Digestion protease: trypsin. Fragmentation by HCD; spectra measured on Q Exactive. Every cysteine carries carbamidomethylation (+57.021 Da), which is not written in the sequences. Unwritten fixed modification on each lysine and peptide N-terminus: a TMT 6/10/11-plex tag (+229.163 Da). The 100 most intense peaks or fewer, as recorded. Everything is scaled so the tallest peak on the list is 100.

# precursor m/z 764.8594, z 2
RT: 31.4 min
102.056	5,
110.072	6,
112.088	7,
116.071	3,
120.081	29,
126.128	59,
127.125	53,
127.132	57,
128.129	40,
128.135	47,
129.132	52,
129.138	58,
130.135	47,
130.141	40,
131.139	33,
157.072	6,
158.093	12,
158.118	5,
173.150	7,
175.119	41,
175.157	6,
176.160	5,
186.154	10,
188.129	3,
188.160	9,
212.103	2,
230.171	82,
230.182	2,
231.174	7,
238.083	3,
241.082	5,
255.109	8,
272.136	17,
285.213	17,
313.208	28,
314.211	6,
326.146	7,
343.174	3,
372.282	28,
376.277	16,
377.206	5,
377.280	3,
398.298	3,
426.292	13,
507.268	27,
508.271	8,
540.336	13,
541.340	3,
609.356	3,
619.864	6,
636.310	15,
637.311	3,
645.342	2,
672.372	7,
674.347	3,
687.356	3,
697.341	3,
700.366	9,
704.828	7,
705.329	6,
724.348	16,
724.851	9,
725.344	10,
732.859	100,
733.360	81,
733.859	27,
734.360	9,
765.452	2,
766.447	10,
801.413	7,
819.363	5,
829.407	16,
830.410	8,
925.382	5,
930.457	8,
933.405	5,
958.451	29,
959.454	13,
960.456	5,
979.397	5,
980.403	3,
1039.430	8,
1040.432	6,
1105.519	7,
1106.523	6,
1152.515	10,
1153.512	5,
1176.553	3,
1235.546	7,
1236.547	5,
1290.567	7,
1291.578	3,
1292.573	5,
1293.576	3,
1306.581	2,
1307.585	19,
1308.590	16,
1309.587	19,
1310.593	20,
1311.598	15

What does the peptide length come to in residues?
It has 10 residues.

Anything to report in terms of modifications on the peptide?
Yes, specifically oxidation on M1.

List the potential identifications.
M(ox)INCEEFANR
ID confidence: very high
Competing matches: none found

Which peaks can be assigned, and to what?
175.119: y1 +R, 507.268: y4 +FAN, 636.310: y5 +E, 925.382: y7 +CE, 1039.430: y8 +N, 1152.515: y9 +I, 377.206: b1 +M(ox), 158.093: y1-NH3, 272.136: y2-NH3, 343.174: y3-NH3, 426.292: b2-CH4SO, 540.336: b3-CH4SO, 700.366: b4-CH4SO, 829.407: b5-CH4SO, 958.451: b6-CH4SO, 1105.519: b7-CH4SO, 1176.553: b8-CH4SO, 732.859: precursor-CH4SO++, 102.056: imm. E, 112.088: imm. R-NH3, 120.081: imm. F, 230.171: cleaved tag, 126.128: reporter, 127.125: reporter, 127.132: reporter, 128.129: reporter, 128.135: reporter, 129.132: reporter, 129.138: reporter, 130.135: reporter, 130.141: reporter, 131.139: reporter, 231.174: cleaved tag isotope, 508.271: y4 isotope, 541.340: b3-CH4SO isotope, 637.311: y5 isotope, 733.360: precursor-CH4SO++ isotope, 733.859: precursor-CH4SO++ 2nd isotope, 734.360: precursor-CH4SO++ 3rd isotope, 830.410: b5-CH4SO isotope, 959.454: b6-CH4SO isotope, 960.456: b6-CH4SO 2nd isotope, 1040.432: y8 isotope, 1106.523: b7-CH4SO isotope, 1153.512: y9 isotope